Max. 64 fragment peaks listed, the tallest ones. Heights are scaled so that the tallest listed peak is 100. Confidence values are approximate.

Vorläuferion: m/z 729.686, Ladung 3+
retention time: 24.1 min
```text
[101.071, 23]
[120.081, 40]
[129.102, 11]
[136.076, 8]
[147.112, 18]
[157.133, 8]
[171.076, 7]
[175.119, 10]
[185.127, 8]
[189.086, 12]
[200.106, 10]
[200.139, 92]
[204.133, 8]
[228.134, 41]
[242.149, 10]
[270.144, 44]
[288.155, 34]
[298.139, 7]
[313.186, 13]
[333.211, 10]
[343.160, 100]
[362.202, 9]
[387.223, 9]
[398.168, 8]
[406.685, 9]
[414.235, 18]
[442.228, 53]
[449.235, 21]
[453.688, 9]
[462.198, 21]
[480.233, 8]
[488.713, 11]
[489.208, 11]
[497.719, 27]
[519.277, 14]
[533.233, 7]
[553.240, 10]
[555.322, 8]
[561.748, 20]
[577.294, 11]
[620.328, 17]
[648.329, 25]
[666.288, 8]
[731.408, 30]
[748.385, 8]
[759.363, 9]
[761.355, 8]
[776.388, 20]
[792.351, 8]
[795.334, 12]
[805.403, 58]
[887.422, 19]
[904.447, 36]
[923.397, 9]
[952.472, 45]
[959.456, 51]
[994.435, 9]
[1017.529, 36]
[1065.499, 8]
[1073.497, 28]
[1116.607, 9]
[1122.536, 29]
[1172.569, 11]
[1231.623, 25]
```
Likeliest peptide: SAQHNQEQAAGLFGQTGESVK (99%)
Calculated monoisotopic mass: 2186.0352 Da
Explained intensity: 33%
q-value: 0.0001
Assigned peaks: imm. Q = 101.071 | imm. F = 120.081 | y(1)-H2O = 129.102 | y(1) = 147.112 | internal AGL = 242.149 | internal AAGL = 313.186 | y(3) = 333.211 | b(7)++ = 398.168 | b(8)-NH3++ = 453.688 | b(8)++ = 462.198 | b(9)-H2O++ = 488.713 | b(9)-NH3++ = 489.208 | b(9)++ = 497.719 | y(5) = 519.277 | b(10)++ = 533.233 | b(11)-NH3++ = 553.240 | b(11)++ = 561.748 | y(6) = 620.328 | b(6) = 666.288 | y(7) = 748.385 | b(7) = 795.334 | y(8) = 805.403 | b(8) = 923.397 | y(9) = 952.472 | b(9) = 994.435

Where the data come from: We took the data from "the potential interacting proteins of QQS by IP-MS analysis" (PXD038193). Species sampled: Arabidopsis thaliana. The study looks for proteins that interact with QQS in Arabidopsis anthers at flower stages 12-15. Anthers from plants overexpressing tagged QQS (35S:QQS-Flag or 35S:QQS-GFP) and from wild type were immunoprecipitated with anti-FLAG or anti-GFP and analysed by MS. Wild type serves as the background control for each tag. Anthers at flower stages 12-15 were collected; proteins were immunoprecipitated via the FLAG or GFP tag and analysed by LC-MS/MS on an LTQ instrument. The sample: material: anthers; time: flower stage 12-15; genotype: QQS overexpression (35S:QQS-GFP); extract: anti-GFP immunoprecipitation. The protease here was trypsin. Data were collected with HCD fragmentation on LTQ.